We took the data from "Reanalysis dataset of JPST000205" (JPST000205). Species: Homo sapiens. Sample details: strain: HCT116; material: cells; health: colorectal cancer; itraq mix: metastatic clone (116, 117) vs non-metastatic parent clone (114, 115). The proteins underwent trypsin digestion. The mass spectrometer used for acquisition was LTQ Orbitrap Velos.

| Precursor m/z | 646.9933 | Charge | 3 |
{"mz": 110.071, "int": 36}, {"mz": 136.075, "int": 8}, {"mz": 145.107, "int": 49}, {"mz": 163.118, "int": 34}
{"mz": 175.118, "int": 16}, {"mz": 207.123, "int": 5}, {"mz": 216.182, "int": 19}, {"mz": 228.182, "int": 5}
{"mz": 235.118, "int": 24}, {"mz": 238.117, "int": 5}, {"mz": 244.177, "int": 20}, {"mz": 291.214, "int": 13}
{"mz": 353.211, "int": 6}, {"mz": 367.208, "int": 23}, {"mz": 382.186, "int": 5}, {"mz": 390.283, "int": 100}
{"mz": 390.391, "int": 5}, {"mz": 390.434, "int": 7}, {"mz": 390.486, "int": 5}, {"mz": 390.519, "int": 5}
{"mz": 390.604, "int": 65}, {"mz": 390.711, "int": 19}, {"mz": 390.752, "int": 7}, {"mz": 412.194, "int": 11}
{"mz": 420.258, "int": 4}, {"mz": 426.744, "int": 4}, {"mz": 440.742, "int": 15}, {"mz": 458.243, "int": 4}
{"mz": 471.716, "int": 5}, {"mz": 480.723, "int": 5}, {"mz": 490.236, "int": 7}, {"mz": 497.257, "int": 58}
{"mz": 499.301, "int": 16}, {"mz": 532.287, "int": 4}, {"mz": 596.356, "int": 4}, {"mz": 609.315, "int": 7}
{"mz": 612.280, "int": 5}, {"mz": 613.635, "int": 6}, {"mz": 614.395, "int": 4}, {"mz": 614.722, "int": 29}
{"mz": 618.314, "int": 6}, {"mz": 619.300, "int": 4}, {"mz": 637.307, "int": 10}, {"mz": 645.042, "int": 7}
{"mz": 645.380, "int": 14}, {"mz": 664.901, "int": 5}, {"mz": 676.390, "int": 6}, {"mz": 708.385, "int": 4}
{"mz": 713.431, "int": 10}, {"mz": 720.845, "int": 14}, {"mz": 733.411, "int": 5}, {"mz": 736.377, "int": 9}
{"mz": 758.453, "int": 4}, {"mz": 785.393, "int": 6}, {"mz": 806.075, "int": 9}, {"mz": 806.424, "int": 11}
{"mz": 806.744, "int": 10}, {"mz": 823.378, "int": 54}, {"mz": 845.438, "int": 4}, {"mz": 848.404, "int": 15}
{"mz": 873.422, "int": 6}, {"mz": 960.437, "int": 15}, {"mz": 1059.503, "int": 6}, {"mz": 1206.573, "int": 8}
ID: [+144.1021]-VPSAPHFVHPNDHANR
Match probability: 90%
Calculated mass: 1937.9731 Da | Mass error: -7.7 ppm | Matched intensity: 47% | Bond coverage: 10 of 15 | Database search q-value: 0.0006 | From protein: Guanine nucleotide-binding protein-like 3-like protein (GNL3L, Q9NVN8) | Organism: Homo sapiens | Neutral mass: 1937.958 Da | Residues whose order the peaks leave open: P2-A4, P10-N11, H13-N15
Fragment matches: immonium H 110.071; cleaved tag 145.107; y1 175.118; a1 216.182; b1 244.177; b6++ 367.208; internal-PHF 382.186; y7++ 412.194; b7++ 440.742; y8-H2O++ 471.716; y8++ 480.723; internal-PSAPH 490.236; y4 497.257; b4 499.301; b5 596.356; y5 612.280; internal-PHFVH 618.314; internal-PSAPHF 637.307; y12++ 720.845; b6 733.411; y7 823.378; y15++ 848.404; y8 960.437; y9 1059.503; y10 1206.573